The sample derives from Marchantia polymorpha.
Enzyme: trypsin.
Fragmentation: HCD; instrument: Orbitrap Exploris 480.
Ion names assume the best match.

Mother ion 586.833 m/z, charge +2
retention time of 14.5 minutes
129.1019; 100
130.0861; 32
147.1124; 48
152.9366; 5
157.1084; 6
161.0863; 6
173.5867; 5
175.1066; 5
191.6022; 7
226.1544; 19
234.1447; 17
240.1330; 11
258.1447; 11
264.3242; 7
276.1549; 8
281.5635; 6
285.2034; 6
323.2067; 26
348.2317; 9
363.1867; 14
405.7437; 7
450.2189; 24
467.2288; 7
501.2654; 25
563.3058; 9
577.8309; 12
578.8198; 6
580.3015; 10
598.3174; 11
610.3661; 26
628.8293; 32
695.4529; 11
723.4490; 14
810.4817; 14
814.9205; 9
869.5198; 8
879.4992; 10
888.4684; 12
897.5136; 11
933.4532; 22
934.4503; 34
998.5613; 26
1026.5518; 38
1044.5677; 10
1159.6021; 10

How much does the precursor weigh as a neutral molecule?
It comes to 1171.651 Da, via (m/z − 1.00728) × 2.

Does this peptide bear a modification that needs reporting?
Nope.

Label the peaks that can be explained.
| m/z | ion |
|---|---|
| 129.1019 | y1-H2O |
| 147.1124 | y1 |
| 1026.5518 | b9 |
| 130.0861 | y1-NH3 |
| 610.3661 | b5 |
| 998.5613 | a9 |
| 450.2189 | y4 |
| 226.1544 | internal KP |
| 810.4817 | b7 |
| 363.1867 | y3 |
| 723.4490 | b6 |
| 888.4684 | y8 |
| 577.8309 | prec-H2O++ |
| 258.1447 | y2-H2O |
| 695.4529 | a6 |
| 897.5136 | b8 |
| 879.4992 | b8-H2O |
| 563.3058 | y5 |
| 276.1549 | y2 |
| 869.5198 | a8 |
| 405.7437 | b7++ |
| 285.2034 | b2 |

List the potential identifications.
  RKPVEISSEK 99%

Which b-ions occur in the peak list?
b2, b5, b6, b7, b8 and b9.

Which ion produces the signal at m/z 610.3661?
What appears at m/z 610.3661 is b5, namely the first 5 residues (RKPVE), charge 1+.

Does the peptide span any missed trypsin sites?
1, on the C-terminal side of R1.